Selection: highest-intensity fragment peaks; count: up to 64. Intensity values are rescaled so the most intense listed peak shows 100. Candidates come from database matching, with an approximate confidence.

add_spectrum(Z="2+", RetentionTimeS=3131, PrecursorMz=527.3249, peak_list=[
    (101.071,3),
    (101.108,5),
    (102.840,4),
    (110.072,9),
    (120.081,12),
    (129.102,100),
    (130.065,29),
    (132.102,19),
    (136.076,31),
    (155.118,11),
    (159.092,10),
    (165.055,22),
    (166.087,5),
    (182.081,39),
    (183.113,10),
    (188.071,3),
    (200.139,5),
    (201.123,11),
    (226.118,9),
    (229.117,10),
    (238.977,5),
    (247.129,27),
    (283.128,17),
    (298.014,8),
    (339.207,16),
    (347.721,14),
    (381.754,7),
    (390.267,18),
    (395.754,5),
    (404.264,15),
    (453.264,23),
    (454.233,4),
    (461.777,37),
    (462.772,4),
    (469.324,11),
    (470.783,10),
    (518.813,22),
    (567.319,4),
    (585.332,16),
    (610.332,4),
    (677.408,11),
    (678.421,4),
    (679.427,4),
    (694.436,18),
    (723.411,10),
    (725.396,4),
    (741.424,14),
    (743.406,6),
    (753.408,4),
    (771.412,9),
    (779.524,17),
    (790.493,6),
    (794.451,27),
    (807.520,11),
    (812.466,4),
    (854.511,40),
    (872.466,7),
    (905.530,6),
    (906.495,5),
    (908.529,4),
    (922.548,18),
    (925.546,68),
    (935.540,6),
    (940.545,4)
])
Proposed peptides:
1. KAIRPQIDL	firm
Theoretical neutral mass: 1052.6342 Da
Precursor error: +1.0 ppm
Backbone bonds with an ion: 7 of 8
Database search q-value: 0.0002
Observed mass: 1052.635 Da
Ions assigned: 101.071 (imm Q) | 101.108 (a1) | 132.102 (y1) | 183.113 (b2-NH3) | 200.139 (b2) | 226.118 (int. PQ) | 229.117 (y2-H2O) | 247.129 (y2) | 339.207 (b6-NH3++) | 347.721 (b6++) | 395.754 (b7-NH3++) | 404.264 (b7++) | 453.264 (b8-NH3++) | 454.233 (int. PQID) | 461.777 (b8++) | 469.324 (b4) | 518.813 (p-NH3++) | 567.319 (y5-H2O) | 677.408 (b6-NH3) | 694.436 (b6) | 723.411 (y6-H2O) | 741.424 (y6) | 779.524 (a7) | 790.493 (b7-NH3) | 807.520 (b7) | 854.511 (y7) | 908.529 (y8-NH3) | 922.548 (b8) | 925.546 (y8)

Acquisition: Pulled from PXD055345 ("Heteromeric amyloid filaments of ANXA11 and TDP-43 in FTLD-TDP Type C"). organism=Homo sapiens. Conditions of this sample: material: prefrontal cortex, sarkosyl-insoluble filament extract; clinical group: FTLD-TDP type C; extract: sarkosyl-insoluble, chymotrypsin digest; fraction: 3. The sample was digested using chymotrypsin. Spectra were recorded on Q Exactive Plus using HCD fragmentation.